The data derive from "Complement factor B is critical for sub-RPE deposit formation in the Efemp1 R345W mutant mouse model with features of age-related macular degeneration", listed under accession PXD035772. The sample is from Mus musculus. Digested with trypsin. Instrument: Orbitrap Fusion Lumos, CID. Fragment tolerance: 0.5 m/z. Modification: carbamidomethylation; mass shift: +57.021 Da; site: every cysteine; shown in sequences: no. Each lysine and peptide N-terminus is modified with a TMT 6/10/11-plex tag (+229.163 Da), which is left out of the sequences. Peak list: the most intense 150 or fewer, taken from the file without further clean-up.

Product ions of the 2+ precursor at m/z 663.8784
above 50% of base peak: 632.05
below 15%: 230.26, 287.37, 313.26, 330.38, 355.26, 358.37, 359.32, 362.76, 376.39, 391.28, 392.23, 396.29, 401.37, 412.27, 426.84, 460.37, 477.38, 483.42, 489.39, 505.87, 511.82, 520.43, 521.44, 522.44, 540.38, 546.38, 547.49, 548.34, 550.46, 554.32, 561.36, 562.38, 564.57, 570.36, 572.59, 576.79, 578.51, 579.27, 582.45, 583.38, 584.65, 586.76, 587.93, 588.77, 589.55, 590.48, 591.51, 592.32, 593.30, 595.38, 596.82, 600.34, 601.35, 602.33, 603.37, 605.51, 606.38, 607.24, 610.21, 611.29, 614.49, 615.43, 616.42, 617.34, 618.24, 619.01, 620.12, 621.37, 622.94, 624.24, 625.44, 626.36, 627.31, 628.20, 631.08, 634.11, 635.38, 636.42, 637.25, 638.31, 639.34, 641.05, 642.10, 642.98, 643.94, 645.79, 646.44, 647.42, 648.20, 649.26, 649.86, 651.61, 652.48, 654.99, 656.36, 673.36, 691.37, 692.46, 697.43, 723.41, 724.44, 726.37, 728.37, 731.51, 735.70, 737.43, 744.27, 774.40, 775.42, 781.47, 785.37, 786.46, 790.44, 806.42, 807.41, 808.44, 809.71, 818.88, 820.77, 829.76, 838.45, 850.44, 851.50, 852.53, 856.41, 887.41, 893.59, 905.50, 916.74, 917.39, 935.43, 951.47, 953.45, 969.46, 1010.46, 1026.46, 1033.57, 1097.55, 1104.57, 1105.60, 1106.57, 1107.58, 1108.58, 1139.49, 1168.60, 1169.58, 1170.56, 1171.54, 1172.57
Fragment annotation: 654.99 is parent-H2O²⁺
Suggested sequence: GAMTM(ox)LTK 60% / GAM(ox)TMLTK 30%
Positional isomers that this scan does not fully resolve.
Measured neutral mass: 1325.742 Da